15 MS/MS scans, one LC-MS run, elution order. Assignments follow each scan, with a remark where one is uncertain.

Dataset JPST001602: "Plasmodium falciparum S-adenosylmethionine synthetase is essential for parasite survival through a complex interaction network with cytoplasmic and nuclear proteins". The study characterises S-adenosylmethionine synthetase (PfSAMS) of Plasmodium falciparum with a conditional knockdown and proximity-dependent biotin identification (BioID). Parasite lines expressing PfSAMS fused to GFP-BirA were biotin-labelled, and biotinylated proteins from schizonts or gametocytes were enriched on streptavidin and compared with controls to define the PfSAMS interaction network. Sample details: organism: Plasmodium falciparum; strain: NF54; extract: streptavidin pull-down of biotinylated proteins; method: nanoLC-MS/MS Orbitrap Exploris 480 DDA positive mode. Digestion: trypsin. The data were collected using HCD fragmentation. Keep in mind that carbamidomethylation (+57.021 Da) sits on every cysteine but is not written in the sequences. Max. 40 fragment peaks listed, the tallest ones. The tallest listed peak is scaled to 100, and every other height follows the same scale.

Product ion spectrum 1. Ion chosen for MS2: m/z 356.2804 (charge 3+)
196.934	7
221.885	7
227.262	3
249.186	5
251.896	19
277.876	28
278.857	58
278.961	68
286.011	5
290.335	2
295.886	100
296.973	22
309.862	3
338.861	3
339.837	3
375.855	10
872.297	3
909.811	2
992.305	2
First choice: no peptide assigned

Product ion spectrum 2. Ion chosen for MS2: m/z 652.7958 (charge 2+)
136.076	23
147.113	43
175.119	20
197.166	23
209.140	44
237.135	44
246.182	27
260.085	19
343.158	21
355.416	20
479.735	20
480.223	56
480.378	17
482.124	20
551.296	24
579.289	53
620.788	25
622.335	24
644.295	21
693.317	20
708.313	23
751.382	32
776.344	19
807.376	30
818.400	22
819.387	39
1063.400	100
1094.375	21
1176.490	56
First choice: not identified

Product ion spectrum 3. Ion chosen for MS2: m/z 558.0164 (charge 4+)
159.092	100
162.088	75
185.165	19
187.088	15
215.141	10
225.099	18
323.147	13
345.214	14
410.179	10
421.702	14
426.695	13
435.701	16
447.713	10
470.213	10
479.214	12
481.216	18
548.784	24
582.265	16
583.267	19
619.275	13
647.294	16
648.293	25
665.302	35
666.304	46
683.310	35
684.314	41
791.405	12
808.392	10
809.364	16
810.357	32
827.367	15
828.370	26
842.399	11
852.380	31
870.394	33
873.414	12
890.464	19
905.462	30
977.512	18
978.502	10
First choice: LNEHELDDRDIYNEQPTK (35%)
Fragment annotation: 345.214: y3, 619.275: b10^2, 870.394: b14-NH3^2

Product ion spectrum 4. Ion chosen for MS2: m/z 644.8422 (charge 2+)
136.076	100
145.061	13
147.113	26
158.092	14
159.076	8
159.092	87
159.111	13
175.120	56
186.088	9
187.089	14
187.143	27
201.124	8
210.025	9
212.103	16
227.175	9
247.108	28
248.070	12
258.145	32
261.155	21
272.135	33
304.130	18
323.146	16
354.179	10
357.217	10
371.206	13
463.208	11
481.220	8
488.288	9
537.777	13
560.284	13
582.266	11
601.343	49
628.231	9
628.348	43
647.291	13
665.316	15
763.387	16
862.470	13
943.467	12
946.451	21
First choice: TLKDDIDNINK (90%)
Fragment annotation: 147.113: y1, 261.155: y2, 488.288: y4, 946.451: y8, 537.777: y9^2, 357.217: y3-NH3, 187.143: a2

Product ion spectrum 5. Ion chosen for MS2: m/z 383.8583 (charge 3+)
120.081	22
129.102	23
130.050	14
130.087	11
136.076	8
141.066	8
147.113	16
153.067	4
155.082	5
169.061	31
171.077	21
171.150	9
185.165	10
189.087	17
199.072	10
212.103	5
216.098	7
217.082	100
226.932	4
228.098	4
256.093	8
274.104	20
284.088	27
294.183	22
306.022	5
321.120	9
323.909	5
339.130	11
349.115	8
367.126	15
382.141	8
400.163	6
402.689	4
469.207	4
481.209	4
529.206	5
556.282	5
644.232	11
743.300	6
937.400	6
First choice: unidentified

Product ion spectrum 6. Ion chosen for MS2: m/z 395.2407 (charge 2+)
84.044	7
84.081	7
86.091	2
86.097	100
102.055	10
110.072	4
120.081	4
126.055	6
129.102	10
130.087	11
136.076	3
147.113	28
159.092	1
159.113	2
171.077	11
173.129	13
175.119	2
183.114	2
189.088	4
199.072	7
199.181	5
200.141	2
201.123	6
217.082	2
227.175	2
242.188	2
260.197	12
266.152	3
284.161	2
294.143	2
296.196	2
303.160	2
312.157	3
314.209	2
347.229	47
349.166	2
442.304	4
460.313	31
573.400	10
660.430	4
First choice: ESLLSLK (85%)
Fragment annotation: 147.113: y1, 260.197: y2, 347.229: y3, 460.313: y4, 573.400: y5, 660.430: y6, 217.082: b2, 129.102: y1-H2O, 130.087: y1-NH3, 242.188: y2-H2O, 442.304: y4-H2O, 199.072: b2-H2O, 312.157: b3-H2O, 102.055: a1, 189.088: a2, 173.129: internal-SL-CO, 183.114: internal-SL-H2O, 199.181: internal-LL-CO, 201.123: internal-SL, 227.175: internal-LL, 296.196: internal-SLL-H2O, 314.209: internal-SLL, 84.044: E-H2O immonium, 84.081: K-NH3 immonium, 86.097: L/I immonium

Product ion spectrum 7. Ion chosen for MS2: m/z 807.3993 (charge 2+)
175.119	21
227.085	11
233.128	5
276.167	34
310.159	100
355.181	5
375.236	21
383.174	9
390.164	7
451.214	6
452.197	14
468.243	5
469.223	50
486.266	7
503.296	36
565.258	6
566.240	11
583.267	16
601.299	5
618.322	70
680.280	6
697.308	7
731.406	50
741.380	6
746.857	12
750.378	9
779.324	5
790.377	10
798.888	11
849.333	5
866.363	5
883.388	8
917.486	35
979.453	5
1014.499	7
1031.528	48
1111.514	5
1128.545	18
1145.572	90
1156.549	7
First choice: not identified

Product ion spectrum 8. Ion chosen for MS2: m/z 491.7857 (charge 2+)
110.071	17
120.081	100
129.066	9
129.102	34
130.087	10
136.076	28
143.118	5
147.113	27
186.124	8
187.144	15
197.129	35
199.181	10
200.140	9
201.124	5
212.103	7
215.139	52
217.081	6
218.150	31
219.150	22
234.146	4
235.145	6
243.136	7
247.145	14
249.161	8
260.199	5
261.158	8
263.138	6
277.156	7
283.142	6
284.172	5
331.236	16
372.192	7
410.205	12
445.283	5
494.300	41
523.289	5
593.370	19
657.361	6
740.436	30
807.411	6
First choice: EIFVYLAK (98%)
Fragment annotation: 147.113: y1, 218.150: y2, 331.236: y3, 494.300: y4, 593.370: y5, 740.436: y6, 243.136: b2, 129.102: y1-H2O, 130.087: y1-NH3, 200.140: y2-H2O, 201.124: y2-NH3, 372.192: b3-H2O, 215.139: a2, 219.150: internal-FV-CO, 235.145: internal-VY-CO, 247.145: internal-FV, 249.161: internal-YL-CO, 263.138: internal-VY, 277.156: internal-YL, 120.081: F immonium, 136.076: Y immonium

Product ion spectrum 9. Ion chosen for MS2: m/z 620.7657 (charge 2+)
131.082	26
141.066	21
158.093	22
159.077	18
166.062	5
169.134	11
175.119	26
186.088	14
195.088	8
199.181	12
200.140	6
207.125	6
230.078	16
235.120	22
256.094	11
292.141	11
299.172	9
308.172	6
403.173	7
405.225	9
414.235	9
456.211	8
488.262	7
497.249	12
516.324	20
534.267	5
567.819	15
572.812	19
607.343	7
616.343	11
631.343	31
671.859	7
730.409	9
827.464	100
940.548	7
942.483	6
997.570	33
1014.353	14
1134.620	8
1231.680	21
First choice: no confident match

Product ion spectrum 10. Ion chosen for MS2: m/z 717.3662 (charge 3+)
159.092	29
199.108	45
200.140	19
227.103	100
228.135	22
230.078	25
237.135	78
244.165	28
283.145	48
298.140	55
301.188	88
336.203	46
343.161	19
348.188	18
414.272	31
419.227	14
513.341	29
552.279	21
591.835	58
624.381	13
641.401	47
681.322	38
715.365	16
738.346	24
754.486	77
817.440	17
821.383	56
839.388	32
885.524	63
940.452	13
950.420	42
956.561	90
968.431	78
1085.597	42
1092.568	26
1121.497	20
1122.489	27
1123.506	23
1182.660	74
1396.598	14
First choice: no peptide assigned

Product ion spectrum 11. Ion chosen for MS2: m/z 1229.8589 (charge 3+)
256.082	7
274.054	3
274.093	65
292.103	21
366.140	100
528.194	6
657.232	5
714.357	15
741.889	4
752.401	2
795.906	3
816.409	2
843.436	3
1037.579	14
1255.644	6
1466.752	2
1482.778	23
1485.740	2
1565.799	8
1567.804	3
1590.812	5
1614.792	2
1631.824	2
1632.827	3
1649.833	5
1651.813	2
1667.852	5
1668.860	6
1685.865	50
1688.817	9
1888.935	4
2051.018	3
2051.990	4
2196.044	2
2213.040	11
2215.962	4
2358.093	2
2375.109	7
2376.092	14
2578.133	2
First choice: unassigned

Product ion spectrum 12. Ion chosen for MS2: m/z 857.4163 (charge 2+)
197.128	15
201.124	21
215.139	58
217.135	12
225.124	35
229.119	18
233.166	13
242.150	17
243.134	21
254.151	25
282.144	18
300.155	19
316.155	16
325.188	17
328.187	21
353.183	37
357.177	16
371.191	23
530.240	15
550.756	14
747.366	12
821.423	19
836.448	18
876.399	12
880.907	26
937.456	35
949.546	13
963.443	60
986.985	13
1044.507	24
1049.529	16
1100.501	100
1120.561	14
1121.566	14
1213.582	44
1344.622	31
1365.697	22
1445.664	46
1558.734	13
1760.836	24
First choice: not identified
A peptide near this m/z would explain some peaks: ELGAIDVISDITMIHSENEEISR (3+), giving 243.134: b2, 300.155: b3, 371.191: b4, 747.366: y6, 963.443: y8, 1100.501: y9, 1213.582: y10, 1344.622: y11, 1445.664: y12

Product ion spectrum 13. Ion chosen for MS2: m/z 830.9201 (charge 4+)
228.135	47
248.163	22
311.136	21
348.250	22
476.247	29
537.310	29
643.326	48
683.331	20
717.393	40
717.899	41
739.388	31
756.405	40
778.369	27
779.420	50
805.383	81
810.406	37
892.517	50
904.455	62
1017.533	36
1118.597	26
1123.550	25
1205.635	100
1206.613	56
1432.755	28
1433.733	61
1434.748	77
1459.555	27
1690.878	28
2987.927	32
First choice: none found

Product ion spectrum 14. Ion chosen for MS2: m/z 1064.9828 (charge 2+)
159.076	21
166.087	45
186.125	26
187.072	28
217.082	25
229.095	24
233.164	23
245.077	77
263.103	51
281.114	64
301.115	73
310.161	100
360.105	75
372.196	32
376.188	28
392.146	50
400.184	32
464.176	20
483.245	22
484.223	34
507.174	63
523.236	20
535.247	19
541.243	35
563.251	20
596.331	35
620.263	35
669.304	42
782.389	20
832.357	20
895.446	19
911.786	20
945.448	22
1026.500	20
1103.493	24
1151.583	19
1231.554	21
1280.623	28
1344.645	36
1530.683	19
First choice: unassigned

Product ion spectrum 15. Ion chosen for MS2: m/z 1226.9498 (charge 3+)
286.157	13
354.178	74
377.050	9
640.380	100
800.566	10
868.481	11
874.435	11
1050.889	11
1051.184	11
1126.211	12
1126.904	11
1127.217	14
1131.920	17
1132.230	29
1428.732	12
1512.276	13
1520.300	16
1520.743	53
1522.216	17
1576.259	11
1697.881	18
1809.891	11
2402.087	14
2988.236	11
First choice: no peptide assigned